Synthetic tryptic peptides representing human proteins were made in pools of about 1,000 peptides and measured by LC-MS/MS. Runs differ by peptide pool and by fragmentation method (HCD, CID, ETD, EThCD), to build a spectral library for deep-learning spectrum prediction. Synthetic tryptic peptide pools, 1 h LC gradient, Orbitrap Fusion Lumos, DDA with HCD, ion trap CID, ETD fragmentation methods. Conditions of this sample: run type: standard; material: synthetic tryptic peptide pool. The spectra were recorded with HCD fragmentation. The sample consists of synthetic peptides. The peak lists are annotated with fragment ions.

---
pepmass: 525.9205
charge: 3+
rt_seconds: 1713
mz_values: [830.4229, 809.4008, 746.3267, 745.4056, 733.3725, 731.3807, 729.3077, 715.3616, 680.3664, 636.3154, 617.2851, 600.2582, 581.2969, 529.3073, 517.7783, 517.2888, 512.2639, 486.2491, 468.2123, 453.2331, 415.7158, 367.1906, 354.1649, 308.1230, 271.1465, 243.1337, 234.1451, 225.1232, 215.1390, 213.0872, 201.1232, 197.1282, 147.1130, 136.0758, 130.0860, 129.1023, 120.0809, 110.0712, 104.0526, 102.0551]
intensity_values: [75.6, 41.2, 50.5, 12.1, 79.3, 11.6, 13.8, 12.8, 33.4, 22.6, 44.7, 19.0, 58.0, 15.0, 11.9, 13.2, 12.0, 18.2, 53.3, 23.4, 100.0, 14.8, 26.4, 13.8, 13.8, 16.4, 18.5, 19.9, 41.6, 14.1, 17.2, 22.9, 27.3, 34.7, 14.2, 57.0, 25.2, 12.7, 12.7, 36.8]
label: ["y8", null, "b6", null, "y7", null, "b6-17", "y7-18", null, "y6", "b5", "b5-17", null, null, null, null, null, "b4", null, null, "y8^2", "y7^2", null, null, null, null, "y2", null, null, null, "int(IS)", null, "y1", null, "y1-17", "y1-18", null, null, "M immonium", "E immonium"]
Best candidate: KGWNMEPPSSDISK
Estimated probability: 0.99
PTMs: none
Formula: C68H106N18O23S
Calculated mass: 1574.7399 Da
Precursor mass error: -0.1 ppm
Cleavages seen: 7 of 13
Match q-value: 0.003
Order not shown by the fragments: K1-N4, S9-I12